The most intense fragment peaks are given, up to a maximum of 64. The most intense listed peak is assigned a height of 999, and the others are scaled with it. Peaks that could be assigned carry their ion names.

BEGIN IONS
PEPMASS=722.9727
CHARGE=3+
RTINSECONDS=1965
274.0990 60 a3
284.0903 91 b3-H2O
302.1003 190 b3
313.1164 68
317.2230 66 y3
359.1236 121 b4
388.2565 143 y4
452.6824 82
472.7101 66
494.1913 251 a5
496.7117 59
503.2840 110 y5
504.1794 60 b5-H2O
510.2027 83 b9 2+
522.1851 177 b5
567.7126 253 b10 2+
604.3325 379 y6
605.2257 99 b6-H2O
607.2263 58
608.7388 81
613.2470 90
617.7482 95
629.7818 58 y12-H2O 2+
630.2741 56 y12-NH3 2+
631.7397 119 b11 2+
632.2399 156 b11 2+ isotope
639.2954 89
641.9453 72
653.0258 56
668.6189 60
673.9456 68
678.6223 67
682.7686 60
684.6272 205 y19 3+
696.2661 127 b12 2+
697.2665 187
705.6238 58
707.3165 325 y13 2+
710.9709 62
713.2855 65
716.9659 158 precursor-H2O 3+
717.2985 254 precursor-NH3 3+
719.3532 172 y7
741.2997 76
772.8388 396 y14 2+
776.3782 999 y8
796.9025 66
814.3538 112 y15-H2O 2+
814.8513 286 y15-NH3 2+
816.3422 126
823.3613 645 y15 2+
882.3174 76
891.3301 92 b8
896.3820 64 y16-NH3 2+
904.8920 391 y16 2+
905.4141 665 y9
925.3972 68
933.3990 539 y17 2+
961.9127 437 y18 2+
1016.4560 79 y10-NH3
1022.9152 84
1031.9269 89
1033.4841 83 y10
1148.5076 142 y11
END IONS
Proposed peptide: DQ(deam)GGYTMHQDQEGDTDAGLK
Confidence in the match: very high
Chemical formula: C87H131N25O38S
Calculated monoisotopic mass: 2165.8808 Da
Error: +7.2 ppm
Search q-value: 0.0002
Protein: Microtubule-associated protein tau (MAPT, P10636)
Location: 25-44
Neutral mass: 2165.896 Da

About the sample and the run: Sample: Homo sapiens. The sample: material: cerebral cortex; clinical group: Alzheimer disease; extract: sarkosyl-insoluble fraction. The peptides come from proteins digested with trypsin. What were the spectra measured on? timsTOF Pro.